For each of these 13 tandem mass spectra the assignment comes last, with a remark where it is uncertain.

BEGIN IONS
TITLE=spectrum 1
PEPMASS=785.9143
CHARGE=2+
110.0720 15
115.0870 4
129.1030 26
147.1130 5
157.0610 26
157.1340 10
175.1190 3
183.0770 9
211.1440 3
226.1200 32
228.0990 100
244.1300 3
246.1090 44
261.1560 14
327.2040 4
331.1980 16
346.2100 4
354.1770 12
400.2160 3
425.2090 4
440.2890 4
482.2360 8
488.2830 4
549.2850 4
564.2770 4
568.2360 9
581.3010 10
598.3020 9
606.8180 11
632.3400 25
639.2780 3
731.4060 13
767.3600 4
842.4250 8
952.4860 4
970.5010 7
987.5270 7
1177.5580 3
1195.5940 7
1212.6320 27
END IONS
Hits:
  SSAIPQQQVGSNINK (confident, 99%)
Peaks accounted for: y(1) at 147.11 | y(2) at 261.16 | y(4) at 488.28 | y(6) at 632.34 | y(7) at 731.41 | y(9) at 987.53 | y(11) at 1212.63 | y(11)^2 at 606.82 | b(3) at 246.11 | y(1)-H2O at 129.10 | y(2)-NH3 at 244.13 | y(9)-NH3 at 970.50 | y(10)-H2O^2 at 549.29 | y(11)-NH3^2 at 598.30 | b(2)-H2O at 157.06 | b(3)-H2O at 228.10 | internal IP at 211.14 | internal PQ at 226.12 | internal PQQ at 354.18 | internal PQQQ at 482.24 | internal PQQQV at 581.30

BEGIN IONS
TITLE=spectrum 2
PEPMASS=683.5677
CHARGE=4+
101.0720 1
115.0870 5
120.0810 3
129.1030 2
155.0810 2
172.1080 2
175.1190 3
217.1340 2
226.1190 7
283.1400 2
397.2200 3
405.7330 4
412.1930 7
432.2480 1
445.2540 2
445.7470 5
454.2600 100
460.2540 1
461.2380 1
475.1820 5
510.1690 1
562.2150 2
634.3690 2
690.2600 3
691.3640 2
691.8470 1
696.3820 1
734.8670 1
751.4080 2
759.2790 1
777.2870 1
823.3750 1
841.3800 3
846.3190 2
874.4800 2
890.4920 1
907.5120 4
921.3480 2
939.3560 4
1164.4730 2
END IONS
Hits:
  DRAS(+79.97)PTSSGPQVSPFDDPPPRPTSR (fairly confident, 90%)
Peaks accounted for: y(1) at 175.12 | y(4) at 460.25 | y(7)^2 at 405.73 | y(8) at 907.51 | y(8)^2 at 454.26 | y(12)^3 at 461.24 | y(13)^2 at 734.87 | b(4) at 510.17 | b(9) at 939.36 | b(11) at 1164.47 | y(6)-NH3 at 696.38 | y(7)-NH3^2 at 397.22 | y(8)-NH3 at 890.49 | y(8)-H2O^2 at 445.25 | y(8)-NH3^2 at 445.75 | b(4)-H3PO4 at 412.19 | b(6)-H2O at 690.26 | b(7)-H2O at 777.29 | b(9)-H3PO4 at 841.38 | b(9)-H2O at 921.35 | internal GP at 155.08 | internal PQ at 226.12 | internal GPQ at 283.14 | internal PFDD at 475.18 | Imm-Q at 101.07 | Imm-F at 120.08

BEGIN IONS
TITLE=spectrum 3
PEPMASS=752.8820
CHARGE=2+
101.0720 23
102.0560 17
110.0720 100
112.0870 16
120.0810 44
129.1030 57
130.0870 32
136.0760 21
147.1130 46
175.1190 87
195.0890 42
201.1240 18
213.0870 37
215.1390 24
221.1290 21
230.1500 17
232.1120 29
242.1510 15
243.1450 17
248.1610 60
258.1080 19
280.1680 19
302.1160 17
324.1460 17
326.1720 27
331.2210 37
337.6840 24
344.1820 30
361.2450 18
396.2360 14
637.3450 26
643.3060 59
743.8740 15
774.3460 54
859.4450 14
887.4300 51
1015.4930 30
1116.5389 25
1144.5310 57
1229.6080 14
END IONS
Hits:
  EREIDMLQELTK (fairly confident, 90%)
Peaks accounted for: y(1) at 147.11 | y(2) at 248.16 | y(3) at 361.25 | b(5) at 643.31 | b(6) at 774.35 | b(7) at 887.43 | b(8) at 1015.49 | b(9) at 1144.53 | y(1)-H2O at 129.10 | y(1)-NH3 at 130.09 | y(2)-H2O at 230.15 | a(1) at 102.06 | a(9) at 1116.54 | internal ELT-H2O at 326.17 | internal ELT at 344.18 | Imm-Q at 101.07 | Imm-R-NH3 at 112.09

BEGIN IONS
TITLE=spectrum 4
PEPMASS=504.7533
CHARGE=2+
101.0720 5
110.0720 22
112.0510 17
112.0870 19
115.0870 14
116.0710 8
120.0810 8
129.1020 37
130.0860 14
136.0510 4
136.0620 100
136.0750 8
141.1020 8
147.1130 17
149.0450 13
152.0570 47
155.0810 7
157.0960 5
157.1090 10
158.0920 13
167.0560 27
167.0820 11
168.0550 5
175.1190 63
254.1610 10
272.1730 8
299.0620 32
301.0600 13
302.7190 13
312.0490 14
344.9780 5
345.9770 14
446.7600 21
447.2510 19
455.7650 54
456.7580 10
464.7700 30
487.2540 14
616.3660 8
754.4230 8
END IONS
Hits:
  RPQS(+79.97)TIAR (tentative, 50%)
  RPQST(+79.97)IAR (tentative, 40%)
Peaks accounted for under the best match: y(1) at 175.12 | b(2) at 254.16 | y(1)-H2O at 157.11 | y(1)-NH3 at 158.09 | y(7)-H3PO4 at 754.42 | p-H3PO4^2 at 455.77 | Imm-Q at 101.07 | Imm-R-NH3 at 112.09

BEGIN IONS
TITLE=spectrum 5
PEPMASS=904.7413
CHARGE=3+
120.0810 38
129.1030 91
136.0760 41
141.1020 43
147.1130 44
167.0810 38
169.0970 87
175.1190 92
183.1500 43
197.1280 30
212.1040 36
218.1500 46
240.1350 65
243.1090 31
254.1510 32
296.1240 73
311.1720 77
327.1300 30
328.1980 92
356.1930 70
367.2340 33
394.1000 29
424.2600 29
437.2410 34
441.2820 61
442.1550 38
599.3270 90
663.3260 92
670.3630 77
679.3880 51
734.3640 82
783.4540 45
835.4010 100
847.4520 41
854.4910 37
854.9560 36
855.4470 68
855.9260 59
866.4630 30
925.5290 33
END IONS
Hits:
  S(+79.97)VPSEPST(+79.97)PVAASNPAAAAIAGVM(+15.99)ANR (doubtful, 15%)
  S(+79.97)VPSEPS(+79.97)TPVAASNPAAAAIAGVM(+15.99)ANR (doubtful, 10%)
  S(+79.97)VPSEPSTPVAAS(+79.97)NPAAAAIAGVM(+15.99)ANR (doubtful, 10%)
  S(+79.97)VPS(+79.97)EPSTPVAASNPAAAAIAGVM(+15.99)ANR (doubtful, 10%)
Peaks accounted for under the best match: y(1) at 175.12 | y(6) at 663.33 | y(7) at 734.36 | y(8) at 847.45 | y(6)-CH4SO at 599.33 | y(7)-CH4SO at 670.36 | b(2)-H3PO4 at 169.10

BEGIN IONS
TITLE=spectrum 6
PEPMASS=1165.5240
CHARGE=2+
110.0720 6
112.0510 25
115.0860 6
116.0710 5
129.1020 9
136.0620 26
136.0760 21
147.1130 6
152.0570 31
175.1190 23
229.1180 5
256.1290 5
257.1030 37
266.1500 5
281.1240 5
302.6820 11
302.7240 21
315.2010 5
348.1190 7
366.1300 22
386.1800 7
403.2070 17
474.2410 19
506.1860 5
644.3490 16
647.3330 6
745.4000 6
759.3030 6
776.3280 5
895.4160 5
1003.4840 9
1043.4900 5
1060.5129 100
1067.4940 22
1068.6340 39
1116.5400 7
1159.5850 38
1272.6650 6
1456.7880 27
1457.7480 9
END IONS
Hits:
  YSDLNS(+79.97)NPSLVGGSNTGLANNR (leaning, 65%)
  YSDLNSNPS(+79.97)LVGGSNTGLANNR (doubtful, 30%)
Peaks accounted for under the best match: y(1) at 175.12 | y(3) at 403.21 | y(4) at 474.24 | y(6) at 644.35 | y(7) at 745.40 | y(10) at 1003.48 | y(11) at 1060.51 | y(12) at 1159.59 | y(13) at 1272.67 | b(3) at 366.13 | y(3)-NH3 at 386.18 | y(11)-NH3 at 1043.49 | b(3)-H2O at 348.12 | b(7)-H3PO4 at 776.33 | p-H3PO4^2 at 1116.54 | internal DL at 229.12 | Imm-Y at 136.08

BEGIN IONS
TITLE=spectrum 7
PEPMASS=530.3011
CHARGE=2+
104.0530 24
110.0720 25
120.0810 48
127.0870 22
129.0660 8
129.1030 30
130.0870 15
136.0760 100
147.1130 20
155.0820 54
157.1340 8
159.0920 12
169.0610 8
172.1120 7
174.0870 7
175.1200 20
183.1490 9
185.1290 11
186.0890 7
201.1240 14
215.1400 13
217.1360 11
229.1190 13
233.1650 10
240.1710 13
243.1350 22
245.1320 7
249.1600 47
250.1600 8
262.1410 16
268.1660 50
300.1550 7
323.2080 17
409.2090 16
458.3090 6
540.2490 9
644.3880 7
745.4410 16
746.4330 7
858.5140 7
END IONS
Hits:
  NSLTWVALR (fairly confident, 90%)
Peaks accounted for: y(1) at 175.12 | y(4) at 458.31 | y(5) at 644.39 | y(6) at 745.44 | y(7) at 858.51 | a(2) at 174.09 | Imm-W at 159.09

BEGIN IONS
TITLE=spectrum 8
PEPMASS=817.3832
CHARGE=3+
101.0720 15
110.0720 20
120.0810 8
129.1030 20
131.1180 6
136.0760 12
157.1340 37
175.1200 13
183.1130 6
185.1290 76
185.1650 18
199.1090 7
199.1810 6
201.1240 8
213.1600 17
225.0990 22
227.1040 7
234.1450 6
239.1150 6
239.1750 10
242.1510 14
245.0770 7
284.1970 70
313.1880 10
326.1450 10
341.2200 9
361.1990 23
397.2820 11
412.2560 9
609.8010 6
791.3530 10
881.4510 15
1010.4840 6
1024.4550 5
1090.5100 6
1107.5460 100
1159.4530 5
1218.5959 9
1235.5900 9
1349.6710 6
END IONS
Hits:
  SHTVAAQGGINAALGNMHEDDWR (fairly confident, 90%)
Peaks accounted for: y(1) at 175.12 | y(2) at 361.20 | y(9) at 1159.45 | b(2) at 225.10 | b(3) at 326.15 | b(12) at 1107.55 | b(12)-NH3 at 1090.51 | internal VAA at 242.15 | internal AALG at 313.19 | Imm-Q at 101.07 | Imm-H at 110.07

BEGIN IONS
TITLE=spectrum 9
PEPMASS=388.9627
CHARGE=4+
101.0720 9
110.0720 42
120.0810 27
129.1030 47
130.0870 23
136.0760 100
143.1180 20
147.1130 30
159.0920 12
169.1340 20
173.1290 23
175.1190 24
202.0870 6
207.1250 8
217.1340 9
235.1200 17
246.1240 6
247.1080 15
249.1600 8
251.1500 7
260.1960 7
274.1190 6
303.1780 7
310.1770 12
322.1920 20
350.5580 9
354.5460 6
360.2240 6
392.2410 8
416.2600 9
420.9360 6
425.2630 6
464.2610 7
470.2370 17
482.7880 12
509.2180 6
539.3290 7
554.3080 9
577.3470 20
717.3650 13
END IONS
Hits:
  QYPHYPSVAHLLK (tentative, 60%)
Peaks accounted for: y(1) at 147.11 | y(2) at 260.20 | y(1)-H2O at 129.10 | y(1)-NH3 at 130.09 | b(2)-H2O at 274.12 | b(4)-NH3 at 509.22 | a(1) at 101.07 | Imm-H at 110.07 | Imm-Y at 136.08

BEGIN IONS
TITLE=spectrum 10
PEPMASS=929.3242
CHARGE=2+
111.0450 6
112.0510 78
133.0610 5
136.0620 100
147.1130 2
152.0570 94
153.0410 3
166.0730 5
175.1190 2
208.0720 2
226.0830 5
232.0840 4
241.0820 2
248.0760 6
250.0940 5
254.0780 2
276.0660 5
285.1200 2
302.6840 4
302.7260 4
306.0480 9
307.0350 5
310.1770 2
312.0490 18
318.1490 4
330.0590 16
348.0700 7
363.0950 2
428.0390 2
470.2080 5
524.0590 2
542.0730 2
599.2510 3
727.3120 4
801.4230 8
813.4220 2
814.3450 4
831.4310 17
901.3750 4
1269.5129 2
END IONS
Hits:
  DC(+57.02)SQS(+79.97)GGGQSSGAEC(+57.02)YK (fairly confident, 85%)
Peaks accounted for: y(1) at 147.11 | y(2) at 310.18 | y(3) at 470.21 | y(4) at 599.25 | y(6) at 727.31 | y(7) at 814.35 | y(8) at 901.38 | b(2) at 276.07 | b(3) at 363.10 | y(13)-H3PO4 at 1269.51

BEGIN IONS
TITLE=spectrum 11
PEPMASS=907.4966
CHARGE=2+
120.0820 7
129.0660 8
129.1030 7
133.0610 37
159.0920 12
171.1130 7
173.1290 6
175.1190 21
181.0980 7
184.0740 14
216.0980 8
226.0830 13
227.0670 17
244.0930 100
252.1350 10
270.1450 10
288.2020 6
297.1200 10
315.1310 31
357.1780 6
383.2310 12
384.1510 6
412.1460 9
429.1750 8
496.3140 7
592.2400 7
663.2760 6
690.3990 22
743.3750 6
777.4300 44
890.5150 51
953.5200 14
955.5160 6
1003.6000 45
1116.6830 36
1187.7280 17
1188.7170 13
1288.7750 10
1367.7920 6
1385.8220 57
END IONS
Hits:
  DQANPTALLLSGTMLLR (confident, 99%)
Peaks accounted for: y(1) at 175.12 | y(2) at 288.20 | y(6) at 690.40 | y(7) at 777.43 | y(8) at 890.52 | y(9) at 1003.60 | y(10) at 1116.68 | y(11) at 1187.73 | y(12) at 1288.78 | y(13) at 1385.82 | b(2) at 244.09 | b(3) at 315.13 | b(4) at 429.18 | b(2)-H2O at 226.08 | b(2)-NH3 at 227.07 | b(3)-H2O at 297.12 | b(4)-NH3 at 412.15 | a(2) at 216.10 | internal PTA-H2O at 252.14 | internal PTA at 270.15 | internal PTAL at 383.23 | internal PTALL at 496.31

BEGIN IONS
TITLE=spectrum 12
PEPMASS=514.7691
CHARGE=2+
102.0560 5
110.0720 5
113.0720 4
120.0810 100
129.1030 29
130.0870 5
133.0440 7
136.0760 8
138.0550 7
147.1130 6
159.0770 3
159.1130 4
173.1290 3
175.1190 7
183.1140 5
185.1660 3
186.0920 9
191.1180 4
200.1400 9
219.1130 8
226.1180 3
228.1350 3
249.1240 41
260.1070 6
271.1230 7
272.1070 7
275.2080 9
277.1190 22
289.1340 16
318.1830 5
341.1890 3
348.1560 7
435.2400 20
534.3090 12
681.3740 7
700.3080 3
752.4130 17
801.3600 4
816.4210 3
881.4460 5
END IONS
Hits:
  FEAFVC(+57.02)KK (fairly confident, 90%)
Peaks accounted for: y(1) at 147.11 | y(2) at 275.21 | y(3) at 435.24 | y(4) at 534.31 | y(5) at 681.37 | y(5)^2 at 341.19 | y(6) at 752.41 | y(7) at 881.45 | b(2) at 277.12 | b(3) at 348.16 | y(1)-H2O at 129.10 | y(1)-NH3 at 130.09 | a(2) at 249.12 | internal AF-CO at 191.12 | internal AF at 219.11 | internal VC(+57.02) at 260.11 | internal C(+57.02)K at 289.13 | internal AFV at 318.18 | Imm-E at 102.06 | Imm-F at 120.08 | Imm-C(cam) at 133.04

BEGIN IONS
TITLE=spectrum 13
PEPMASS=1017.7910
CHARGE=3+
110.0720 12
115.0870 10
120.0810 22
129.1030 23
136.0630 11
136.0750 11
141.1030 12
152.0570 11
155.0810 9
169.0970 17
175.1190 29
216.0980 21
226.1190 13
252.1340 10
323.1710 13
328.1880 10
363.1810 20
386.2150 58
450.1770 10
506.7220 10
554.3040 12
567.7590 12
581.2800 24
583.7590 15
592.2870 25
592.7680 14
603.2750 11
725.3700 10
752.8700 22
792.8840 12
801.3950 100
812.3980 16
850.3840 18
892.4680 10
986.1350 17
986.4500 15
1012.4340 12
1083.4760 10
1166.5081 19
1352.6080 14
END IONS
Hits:
  MSADHYHGIATPAPPGAGGPQQSGNVS(+79.97)PGGR (fairly confident, 90%)
Peaks accounted for: y(1) at 175.12 | y(4) at 386.22 | y(11) at 1166.51 | y(11)^2 at 583.76 | y(18)^2 at 850.38 | b(8)^2 at 450.18 | b(9) at 1012.43 | b(9)^2 at 506.72 | b(10) at 1083.48 | b(11)^2 at 592.77 | b(13) at 1352.61 | y(6)-H3PO4 at 554.30 | y(8)-H3PO4 at 725.37 | y(8)-H3PO4^2 at 363.18 | y(9)-H3PO4 at 812.40 | y(17)-H3PO4^2 at 752.87 | y(18)-H3PO4^2 at 801.40 | internal PA-CO at 141.10 | internal PG at 155.08 | internal PA at 169.10 | internal QS at 216.10 | internal PQ at 226.12 | internal PPG at 252.13 | internal APPG at 323.17 | Imm-H at 110.07 | Imm-Y at 136.08

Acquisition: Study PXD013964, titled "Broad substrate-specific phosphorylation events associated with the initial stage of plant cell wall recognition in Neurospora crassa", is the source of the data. Organism of origin: Neurospora crassa. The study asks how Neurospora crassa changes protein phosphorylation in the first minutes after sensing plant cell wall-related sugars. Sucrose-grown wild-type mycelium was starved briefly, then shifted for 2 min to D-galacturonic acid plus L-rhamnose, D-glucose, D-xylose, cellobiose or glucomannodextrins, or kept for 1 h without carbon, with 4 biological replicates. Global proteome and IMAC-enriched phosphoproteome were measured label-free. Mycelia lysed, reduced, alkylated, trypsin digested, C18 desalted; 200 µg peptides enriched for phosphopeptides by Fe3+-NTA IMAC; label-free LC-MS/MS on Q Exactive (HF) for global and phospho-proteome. Digestion was done with trypsin.